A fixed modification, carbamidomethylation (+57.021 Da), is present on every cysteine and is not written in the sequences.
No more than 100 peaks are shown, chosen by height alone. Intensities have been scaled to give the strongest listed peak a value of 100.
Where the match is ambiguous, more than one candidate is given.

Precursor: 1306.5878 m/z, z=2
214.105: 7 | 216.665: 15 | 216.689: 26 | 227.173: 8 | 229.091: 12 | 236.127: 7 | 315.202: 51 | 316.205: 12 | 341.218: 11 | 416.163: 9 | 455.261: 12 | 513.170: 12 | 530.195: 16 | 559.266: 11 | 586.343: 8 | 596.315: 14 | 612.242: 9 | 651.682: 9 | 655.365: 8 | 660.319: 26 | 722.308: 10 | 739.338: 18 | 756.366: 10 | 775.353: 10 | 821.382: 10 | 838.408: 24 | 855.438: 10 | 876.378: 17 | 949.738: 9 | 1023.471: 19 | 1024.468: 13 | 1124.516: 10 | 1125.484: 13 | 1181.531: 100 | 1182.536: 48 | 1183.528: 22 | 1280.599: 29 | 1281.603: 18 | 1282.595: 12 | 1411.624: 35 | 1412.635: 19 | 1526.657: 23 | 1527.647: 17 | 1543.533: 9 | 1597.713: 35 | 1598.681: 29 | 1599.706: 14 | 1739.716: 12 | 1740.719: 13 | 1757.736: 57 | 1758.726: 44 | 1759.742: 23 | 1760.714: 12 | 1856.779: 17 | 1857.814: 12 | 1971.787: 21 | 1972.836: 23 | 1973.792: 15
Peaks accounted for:
ion	m/z
b2	227.173
internal-NN	229.091
y3	315.202
y3 isotope	316.205
b3	341.218
b4	455.261
internal-NNWD	530.195
y5	559.266
y6	660.319
b6-NH3	739.338
b6	756.366
y7	775.353
b7-NH3	838.408
b7	855.438
y8	876.378
y9	1023.471
y9 isotope	1024.468
y10	1124.516
y11	1181.531
y11 isotope	1182.536
y12	1280.599
y12 isotope	1281.603
y12 2nd isotope	1282.595
y13	1411.624
y13 isotope	1412.635
y14	1526.657
y15	1597.713
y16-H2O	1739.716
y16-H2O isotope	1740.719
y16	1757.736
y16 isotope	1758.726
y16 2nd isotope	1759.742
y17	1856.779
ID: LLNNWDVCADMVGTFTDTEDPAK, 0.99
Formula: C112H170N28O40S2; Mass error: +1.5 ppm; Explained intensity: 70%; Backbone bonds with an ion: 17 of 22; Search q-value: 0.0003; Order not shown by the fragments: W5-D6, E19-D20, P21-K23

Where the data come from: The sample was sourced from Homo sapiens. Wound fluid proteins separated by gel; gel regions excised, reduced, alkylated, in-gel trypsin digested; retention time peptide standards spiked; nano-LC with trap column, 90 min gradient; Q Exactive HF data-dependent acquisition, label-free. Sample details: material: wound fluid; clinical group: fingertip amputation wound; treatment: silicone finger cap. The digestion used trypsin. Data were collected on Q Exactive HF.